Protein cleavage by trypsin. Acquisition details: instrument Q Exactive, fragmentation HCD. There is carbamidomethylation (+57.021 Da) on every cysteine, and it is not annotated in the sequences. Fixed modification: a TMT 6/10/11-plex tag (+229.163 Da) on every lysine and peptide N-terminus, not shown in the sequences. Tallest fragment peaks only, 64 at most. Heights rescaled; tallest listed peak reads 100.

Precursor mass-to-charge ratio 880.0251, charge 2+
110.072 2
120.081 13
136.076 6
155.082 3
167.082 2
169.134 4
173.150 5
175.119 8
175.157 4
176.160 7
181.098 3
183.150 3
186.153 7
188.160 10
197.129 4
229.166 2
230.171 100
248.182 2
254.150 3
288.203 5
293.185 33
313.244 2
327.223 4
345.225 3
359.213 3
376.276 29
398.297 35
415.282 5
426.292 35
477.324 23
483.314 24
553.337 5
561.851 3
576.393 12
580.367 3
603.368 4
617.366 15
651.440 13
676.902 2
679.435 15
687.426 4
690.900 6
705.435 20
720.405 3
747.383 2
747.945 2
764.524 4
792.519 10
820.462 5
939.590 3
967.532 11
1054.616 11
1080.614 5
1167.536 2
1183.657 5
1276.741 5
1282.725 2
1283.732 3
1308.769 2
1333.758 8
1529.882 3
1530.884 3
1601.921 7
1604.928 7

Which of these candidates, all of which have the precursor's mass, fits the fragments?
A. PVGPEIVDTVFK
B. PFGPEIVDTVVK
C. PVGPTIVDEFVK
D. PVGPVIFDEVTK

Answer: D
The counts of b and y ions that match are 7 for A, 2 for B, 7 for C and 19 for D.

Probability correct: 0.99
Marked peaks: 376.276 = y1 | 477.324 = y2 | 576.393 = y3 | 705.435 = y4 | 820.462 = y5 | 967.532 = y6 | 1080.614 = y7 | 1276.741 = y9 | 1333.758 = y10 | 327.223 = b1 | 426.292 = b2 | 483.314 = b3 | 580.367 = b4 | 679.435 = b5 | 792.519 = b6 | 939.590 = b7 | 1054.616 = b8 | 1183.657 = b9 | 1282.725 = b10 | 687.426 = y4-H2O | 398.297 = a2 | 651.440 = a5 | 764.524 = a6 | 155.082 = int GP | 169.134 = int PV-CO | 197.129 = int PV | 254.150 = int VGP | 120.081 = F immonium | 230.171 = cleaved tag | 1283.732 = b10 isotope